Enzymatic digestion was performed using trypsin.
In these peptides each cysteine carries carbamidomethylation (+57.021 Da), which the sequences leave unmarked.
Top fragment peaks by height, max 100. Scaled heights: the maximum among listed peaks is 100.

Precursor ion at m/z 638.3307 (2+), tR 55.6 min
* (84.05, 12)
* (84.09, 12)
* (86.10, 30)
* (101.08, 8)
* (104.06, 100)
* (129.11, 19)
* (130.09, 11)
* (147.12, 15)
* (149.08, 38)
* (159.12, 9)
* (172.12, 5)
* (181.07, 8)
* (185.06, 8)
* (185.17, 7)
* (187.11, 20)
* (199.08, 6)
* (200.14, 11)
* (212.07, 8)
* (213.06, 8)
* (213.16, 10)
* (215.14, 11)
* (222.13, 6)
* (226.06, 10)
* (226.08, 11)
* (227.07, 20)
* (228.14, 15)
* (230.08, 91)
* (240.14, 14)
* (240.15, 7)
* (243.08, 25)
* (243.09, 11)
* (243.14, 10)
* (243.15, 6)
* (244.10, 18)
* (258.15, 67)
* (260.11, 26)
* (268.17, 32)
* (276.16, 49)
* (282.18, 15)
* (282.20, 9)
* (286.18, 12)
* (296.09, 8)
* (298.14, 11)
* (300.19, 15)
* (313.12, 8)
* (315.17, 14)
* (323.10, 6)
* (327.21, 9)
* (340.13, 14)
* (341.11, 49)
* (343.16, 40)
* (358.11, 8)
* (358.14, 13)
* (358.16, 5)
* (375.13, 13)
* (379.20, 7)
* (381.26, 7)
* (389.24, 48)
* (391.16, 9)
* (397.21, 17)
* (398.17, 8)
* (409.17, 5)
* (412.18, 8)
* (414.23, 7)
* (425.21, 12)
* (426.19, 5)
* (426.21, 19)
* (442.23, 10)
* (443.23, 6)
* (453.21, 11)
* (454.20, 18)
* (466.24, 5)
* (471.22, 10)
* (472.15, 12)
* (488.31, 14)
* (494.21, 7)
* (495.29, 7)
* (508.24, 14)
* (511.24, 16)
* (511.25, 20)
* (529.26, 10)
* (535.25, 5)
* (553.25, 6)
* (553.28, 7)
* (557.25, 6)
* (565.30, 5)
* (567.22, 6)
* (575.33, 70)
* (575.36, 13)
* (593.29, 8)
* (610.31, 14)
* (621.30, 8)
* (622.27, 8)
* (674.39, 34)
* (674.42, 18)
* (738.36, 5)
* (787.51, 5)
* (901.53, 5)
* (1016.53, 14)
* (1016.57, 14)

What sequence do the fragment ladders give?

With m/z 638.3307 and charge 2+, the precursor has a neutral mass of 1274.647 Da.

y fragments, read from the C-terminus, starting with one water and one proton (19.018):
y1 147.12: +128.10 = K
y2 276.16: +129.04 = E
y3 389.24: +113.08 = L/I
y4 488.31: +99.07 = V
y5 575.33: +87.02 = S
y6 674.39: +99.06 = V
y8 901.53: +227.14 = a gap that may be A + R, or L/I + N, or Q + V (this step gives no order)
y9 1016.57: +115.04 = D
From the end of the y ladder to the whole peptide (MH+): 259.08 = a gap that may be C(+57.02) + V, or M + Q (this step gives no order)

Series: b; read from: N-terminus; start: a proton (1.007):
b2 260.11: +259.10 = a gap that may be C(+57.02) + V, or M + Q (this step gives no order)
b3 375.13: +115.02 = D

From these steps alone: [259.10 Da]D[227.14 Da]VSVLEK. Mass does not tell L from I, so L stands for either.

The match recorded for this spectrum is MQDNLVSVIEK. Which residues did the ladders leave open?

259.10 Da is MQ, whose residues add up to 259.099.
227.14 Da is NL, whose residues add up to 227.127.
The whole peptide comes to 1274.654 Da, against 1274.647 measured.

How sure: high, 99%
Fragment ions: [(130.09, "y1-NH3"), (147.12, "y1"), (243.08, "b2-NH3"), (258.15, "y2-H2O"), (260.11, "b2"), (268.17, "int(VSV-H2O)"), (276.16, "y2"), (282.18, "int(LVS-H2O)"), (286.18, "int(VSV)"), (300.19, "int(LVS)"), (343.16, "int(DNL)"), (358.11, "b3-NH3"), (358.14, "int(QDN)"), (375.13, "b3"), (389.24, "y3"), (414.23, "int(NLVS)"), (442.23, "int(DNLV)"), (443.23, "int(DNLV) M+1"), (471.22, "int(QDNL)"), (472.15, "b4-NH3"), (488.31, "y4"), (575.33, "y5"), (674.39, "y6"), (787.51, "y7"), (901.53, "y8"), (1016.57, "y9")]